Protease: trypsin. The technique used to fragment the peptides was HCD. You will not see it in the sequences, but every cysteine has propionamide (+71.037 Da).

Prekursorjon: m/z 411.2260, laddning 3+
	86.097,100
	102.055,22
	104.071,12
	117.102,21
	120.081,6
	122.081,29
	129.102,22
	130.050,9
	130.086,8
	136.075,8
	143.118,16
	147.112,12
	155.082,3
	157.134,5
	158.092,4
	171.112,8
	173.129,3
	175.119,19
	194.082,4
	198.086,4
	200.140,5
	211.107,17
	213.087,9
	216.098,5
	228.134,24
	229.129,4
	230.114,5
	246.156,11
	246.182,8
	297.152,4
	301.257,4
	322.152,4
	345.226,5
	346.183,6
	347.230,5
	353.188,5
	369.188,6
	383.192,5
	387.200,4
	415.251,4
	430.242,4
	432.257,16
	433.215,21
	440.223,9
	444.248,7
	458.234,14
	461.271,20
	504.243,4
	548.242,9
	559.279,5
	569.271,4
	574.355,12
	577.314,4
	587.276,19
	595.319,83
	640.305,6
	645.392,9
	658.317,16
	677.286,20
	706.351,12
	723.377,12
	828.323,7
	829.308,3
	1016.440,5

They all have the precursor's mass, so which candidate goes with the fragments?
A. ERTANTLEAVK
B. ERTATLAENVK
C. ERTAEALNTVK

Candidate C. Matched b and y ion counts: 4 for A, 5 for B and 10 for C.

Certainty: 99%
Assigned peaks:
86.10	immonium L/I
102.06	a1
129.10	y1-18
461.27	y4
587.28	b5
658.32	b6
458.23	b4
574.36	y5
147.11	y1
645.39	y6
440.22	b4-18
130.09	y1-17
246.18	y2
444.25	y4-17
369.19	b3-18
640.31	b6-18
347.23	y3
559.28	a5
387.20	b3
569.27	b5-18
430.24	a4